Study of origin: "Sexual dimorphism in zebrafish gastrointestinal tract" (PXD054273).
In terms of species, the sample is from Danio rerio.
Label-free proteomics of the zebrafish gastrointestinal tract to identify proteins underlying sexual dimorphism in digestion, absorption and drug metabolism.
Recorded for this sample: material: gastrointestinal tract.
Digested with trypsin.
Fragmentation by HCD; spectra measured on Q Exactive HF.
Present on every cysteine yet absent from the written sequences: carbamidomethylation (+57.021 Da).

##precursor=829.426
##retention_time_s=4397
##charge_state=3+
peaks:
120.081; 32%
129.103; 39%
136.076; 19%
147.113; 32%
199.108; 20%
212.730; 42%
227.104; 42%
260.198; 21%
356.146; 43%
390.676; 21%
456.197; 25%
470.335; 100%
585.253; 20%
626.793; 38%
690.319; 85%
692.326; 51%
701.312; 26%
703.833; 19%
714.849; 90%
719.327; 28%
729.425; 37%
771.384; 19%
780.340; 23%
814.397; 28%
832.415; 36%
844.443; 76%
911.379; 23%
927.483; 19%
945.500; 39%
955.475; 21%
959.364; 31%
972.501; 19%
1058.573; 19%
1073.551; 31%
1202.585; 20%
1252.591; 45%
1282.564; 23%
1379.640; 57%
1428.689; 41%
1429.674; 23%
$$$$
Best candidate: EELSM[+15.9949]LILLPEETQDGSDPLLK
Match probability: 99%
Also possible: -
Mods: oxidation on M5; Molecular formula: C108H180N24O40S; Theoretical neutral mass: 2485.2509 Da; Bonds covered: 11 of 21; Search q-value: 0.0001; Protein: Leukocyte elastase inhibitor isoform X1 (serpinb1, A0AC58I2K6); Protein positions: 224-245; Precursor neutral mass: 2485.256 Da; Order taken from the database: E1-L6, P10-E11, D15-D18, P19-L20
Fragment assignments: 147.113 -> y1 +K | 260.198 -> y2 +L | 470.335 -> y4 +PL | 844.443 -> y8 | 972.501 -> y9 +Q | 1073.551 -> y10 +T | 1202.585 -> y11 +E | 1428.689 -> y13 +PE | 714.849 -> y13^2+ | 771.384 -> y14^2+ +L | 719.327 -> b6 | 832.415 -> b7 +I | 945.500 -> b8 +L | 129.103 -> y1-H2O | 955.475 -> y9-NH3 | 814.397 -> b7-H2O | 927.483 -> b8-H2O | 199.108 -> int. PE-CO | 227.104 -> int. PE | 356.146 -> int. PEE | 585.253 -> int. PEETQ
Apparently also in the isolation window: HDQHYVMILDPGISNSQPPGSYWPFDEGK [z=4] - 692.326 -> y6 | 780.340 -> b6 | 911.379 -> b7 | 1379.640 -> y12